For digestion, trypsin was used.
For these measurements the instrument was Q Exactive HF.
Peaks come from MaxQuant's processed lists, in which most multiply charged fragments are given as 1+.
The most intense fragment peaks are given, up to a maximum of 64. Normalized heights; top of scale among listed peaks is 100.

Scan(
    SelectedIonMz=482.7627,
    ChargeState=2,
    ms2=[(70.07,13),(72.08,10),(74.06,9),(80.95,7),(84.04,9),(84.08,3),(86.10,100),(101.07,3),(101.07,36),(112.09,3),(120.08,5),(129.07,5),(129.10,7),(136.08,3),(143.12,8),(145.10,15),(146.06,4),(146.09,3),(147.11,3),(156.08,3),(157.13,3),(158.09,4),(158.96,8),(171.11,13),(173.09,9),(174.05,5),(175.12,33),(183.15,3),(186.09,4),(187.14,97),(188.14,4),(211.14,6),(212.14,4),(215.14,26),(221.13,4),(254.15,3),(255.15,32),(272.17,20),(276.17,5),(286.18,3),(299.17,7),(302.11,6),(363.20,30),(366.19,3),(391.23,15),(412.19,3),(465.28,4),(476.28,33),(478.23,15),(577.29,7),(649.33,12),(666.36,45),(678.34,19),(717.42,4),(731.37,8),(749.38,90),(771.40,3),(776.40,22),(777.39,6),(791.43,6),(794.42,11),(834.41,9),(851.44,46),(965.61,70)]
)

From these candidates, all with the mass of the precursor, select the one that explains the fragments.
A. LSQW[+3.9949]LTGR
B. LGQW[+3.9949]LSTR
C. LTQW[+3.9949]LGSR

B
The b and y ions that match come to 2 for A, 9 for B and 3 for C.

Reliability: very likely
Peak assignments: 175.12: y1 +R, 276.17: y2 +T, 363.20: y3 +S, 476.28: y4 +L, 666.36: y5 +W[+3.9949], 794.42: y6 +Q, 851.44: y7 +G, 171.11: b2 +LG, 299.17: b3 +Q, 158.09: y1-NH3, 649.33: y5-NH3, 776.40: y6-H2O, 777.39: y6-NH3, 834.41: y7-NH3, 143.12: a2, 74.06: imm. T, 84.04: imm. Q-NH3, 86.10: imm. L/I, 101.07: imm. Q, 112.09: imm. R-NH3